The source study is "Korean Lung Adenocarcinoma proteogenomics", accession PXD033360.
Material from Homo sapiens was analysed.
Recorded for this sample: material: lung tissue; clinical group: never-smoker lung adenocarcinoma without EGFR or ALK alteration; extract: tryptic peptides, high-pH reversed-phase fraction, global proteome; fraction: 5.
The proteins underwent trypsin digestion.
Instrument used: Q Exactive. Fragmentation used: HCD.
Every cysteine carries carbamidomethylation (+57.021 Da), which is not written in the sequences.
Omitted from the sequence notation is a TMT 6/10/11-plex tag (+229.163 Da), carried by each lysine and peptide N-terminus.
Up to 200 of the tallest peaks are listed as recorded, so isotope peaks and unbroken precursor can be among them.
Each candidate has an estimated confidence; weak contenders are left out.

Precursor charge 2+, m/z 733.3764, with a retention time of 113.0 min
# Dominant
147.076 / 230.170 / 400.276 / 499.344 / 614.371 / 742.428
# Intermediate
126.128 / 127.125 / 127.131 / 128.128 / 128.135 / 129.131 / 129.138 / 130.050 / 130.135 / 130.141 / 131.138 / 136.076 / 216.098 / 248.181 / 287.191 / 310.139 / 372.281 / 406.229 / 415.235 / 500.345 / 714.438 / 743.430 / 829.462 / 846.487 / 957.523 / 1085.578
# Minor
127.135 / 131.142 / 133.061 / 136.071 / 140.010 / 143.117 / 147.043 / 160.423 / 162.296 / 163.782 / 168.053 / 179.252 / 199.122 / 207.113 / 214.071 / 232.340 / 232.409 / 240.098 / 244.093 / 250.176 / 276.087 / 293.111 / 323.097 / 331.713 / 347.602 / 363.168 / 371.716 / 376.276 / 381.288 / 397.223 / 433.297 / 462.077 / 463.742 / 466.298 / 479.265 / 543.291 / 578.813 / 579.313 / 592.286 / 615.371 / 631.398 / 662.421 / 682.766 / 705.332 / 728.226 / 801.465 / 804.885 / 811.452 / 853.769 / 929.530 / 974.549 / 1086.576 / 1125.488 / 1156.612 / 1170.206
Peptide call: GIVDQSQQAYQ 99%
PTMs: only the fixed ones; Mass error: -2.0 ppm; Share of listed intensity explained: 75%; Backbone bonds with an ion: 10 of 10; Protein match: 14-3-3 protein zeta/delta (YWHAZ, P63104); Taxon: Homo sapiens; Cleavage: one end was not made by the enzyme; Order not fixed by the main ion series: none
Fragment annotation: 126.128: reporter ion, 127.125: reporter ion, 127.131: reporter ion, 127.135: reporter ion, 128.128: reporter ion, 128.135: reporter ion, 129.131: reporter ion, 129.138: reporter ion, 130.135: reporter ion, 130.141: reporter ion, 131.138: reporter ion, 131.142: reporter ion, 136.076: imm(Y), 147.076: y1, 216.098: internal-QS, 230.170: whole tag, 244.093: internal-DQ, 287.191: b1, 293.111: y2-NH3, 310.139: y2, 363.168: y3-H2O, 372.281: a2, 400.276: b2, 499.344: b3, 500.345: b3 M+1, 614.371: b4, 615.371: b4 M+1, 714.438: a5, 742.428: b5, 743.430: b5 M+1, 801.465: a6, 811.452: b6-H2O, 829.462: b6, 929.530: a7, 957.523: b7, 1085.578: b8, 1086.576: b8 M+1, 1156.612: b9